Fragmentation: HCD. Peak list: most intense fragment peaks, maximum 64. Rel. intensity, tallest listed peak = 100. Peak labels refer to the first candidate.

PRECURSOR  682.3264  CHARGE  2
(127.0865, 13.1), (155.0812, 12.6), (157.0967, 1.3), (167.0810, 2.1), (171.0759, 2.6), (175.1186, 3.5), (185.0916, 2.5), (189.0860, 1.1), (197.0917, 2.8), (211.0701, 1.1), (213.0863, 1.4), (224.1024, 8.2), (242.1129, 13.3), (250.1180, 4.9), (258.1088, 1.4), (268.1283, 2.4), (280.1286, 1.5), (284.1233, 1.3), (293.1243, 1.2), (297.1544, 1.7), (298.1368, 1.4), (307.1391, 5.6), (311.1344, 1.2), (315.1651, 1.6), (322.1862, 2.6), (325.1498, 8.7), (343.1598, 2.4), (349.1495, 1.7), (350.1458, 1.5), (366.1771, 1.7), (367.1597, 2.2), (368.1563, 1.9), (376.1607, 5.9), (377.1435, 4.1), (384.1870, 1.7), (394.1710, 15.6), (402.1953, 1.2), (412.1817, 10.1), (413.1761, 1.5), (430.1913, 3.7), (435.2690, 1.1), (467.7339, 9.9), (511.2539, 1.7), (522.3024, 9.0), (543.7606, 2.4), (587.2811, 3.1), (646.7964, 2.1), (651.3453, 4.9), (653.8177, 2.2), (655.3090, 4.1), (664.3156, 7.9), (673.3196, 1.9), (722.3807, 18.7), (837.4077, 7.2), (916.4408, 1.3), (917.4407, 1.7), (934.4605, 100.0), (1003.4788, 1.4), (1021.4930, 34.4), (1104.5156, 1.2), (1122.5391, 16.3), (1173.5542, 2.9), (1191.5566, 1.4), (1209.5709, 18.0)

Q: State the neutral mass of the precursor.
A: 1362.638 Da, obtained as 2 × (m/z − 1.00728).

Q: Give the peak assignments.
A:
y8 934.4605
y9 1021.4930
y6 722.3807
y11 1209.5709
y10 1122.5391
b3 242.1129
a2 127.0865
b2 155.0812
b5-H2O 412.1817
y8 2+ 467.7339
y4 522.3024
b4-H2O 325.1498
b3-H2O 224.1024
y7 837.4077
y5 651.3453
b5 430.1913
y1 175.1186
y2 322.1862
internal-ST-H2O 171.0759
internal-PS 185.0916
b4 343.1598
y12 2+ 653.8177
internal-PS-H2O 167.0810
parent-H2O 2+ 673.3196
y9 2+ 511.2539
y8-NH3 917.4407
a4 315.1651
y11-H2O 1191.5566
internal-PD 213.0863
y9-H2O 1003.4788
internal-PS-CO 157.0967
internal-PDA 284.1233
a5 402.1953
y3 435.2690
internal-ST 189.0860

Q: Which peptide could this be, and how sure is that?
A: GPSTSPDAESLFR (confidence 99%)

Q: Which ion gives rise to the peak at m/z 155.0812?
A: What appears at m/z 155.0812 is b2, namely the first 2 residues (GP), charge 1+.

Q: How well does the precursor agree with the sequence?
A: The m/z calculates to 682.3281, so the error is -2.4 ppm.

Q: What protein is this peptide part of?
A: Melanoma-associated antigen 4 (MAGEA4, P43358), residues 95 to 107.

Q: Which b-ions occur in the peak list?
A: b2, b3, b4 and b5.